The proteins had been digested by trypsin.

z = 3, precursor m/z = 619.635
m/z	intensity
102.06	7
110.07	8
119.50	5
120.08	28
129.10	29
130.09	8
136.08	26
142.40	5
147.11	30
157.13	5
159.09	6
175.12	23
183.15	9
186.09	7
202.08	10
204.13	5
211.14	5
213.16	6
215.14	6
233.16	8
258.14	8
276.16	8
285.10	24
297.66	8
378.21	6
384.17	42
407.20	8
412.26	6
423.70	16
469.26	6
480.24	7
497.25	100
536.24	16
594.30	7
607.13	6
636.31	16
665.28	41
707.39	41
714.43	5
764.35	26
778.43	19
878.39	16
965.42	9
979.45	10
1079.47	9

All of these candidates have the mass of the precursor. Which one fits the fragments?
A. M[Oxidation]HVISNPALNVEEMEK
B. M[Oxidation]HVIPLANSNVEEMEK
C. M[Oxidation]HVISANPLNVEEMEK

Option B.

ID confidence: 99%
Fragment assignments: immonium E (102.06); immonium H (110.07); y(1)-H2O (129.10); y(1)-NH3 (130.09); y(1) (147.11); internal-IP-CO (183.15); internal-AN (186.09); internal-NS (202.08); internal-IP (211.14); internal-VI (213.16); y(2)-H2O (258.14); y(2) (276.16); b(2) (285.10); b(5) 2+ (297.66); b(3) (384.17); y(3) (407.20); a(4) (469.26); b(4) (497.25); y(4) (536.24); b(5) (594.30); y(5) (665.28); b(6) (707.39); b(7)-CH4SO (714.43); y(6) (764.35); b(7) (778.43); y(7) (878.39); y(8) (965.42); y(9) (1079.47)